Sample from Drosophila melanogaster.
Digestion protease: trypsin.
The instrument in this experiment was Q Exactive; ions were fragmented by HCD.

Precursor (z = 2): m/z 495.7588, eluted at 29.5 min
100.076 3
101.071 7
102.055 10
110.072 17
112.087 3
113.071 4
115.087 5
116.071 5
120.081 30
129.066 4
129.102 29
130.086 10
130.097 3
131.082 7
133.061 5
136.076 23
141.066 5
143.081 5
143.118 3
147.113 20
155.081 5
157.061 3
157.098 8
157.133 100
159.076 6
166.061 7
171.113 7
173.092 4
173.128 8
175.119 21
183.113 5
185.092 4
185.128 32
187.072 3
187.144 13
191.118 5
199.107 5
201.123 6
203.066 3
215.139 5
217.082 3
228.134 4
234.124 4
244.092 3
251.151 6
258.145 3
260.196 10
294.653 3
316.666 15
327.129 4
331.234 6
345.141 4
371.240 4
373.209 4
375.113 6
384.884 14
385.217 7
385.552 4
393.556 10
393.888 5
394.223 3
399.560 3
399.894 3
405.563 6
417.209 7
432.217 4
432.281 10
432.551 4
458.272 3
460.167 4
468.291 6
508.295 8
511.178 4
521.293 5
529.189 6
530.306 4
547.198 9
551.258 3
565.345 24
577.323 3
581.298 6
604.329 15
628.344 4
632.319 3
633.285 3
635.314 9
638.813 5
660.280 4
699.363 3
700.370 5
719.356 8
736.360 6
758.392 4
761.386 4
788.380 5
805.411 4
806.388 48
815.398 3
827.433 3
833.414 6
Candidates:
  ALSDGDTALK (99%)
Mods: none | Molecular formula: C41H71N11O17 | Precursor error: +0.1 ppm | Bonds covered: 7 of 9 | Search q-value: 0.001 | Protein's organism: Drosophila melanogaster | Measured neutral mass: 989.503 Da
Ions assigned: 129.10 = y1-H2O, 130.09 = y1-NH3, 147.11 = y1, 157.13 = a2, 185.13 = b2, 260.20 = y2, 331.23 = y3, 345.14 = int(GDTA), 375.11 = int(SDGD), 432.28 = y4, 604.33 = y6, 660.28 = b7, 719.36 = y7, 788.38 = y8-H2O, 806.39 = y8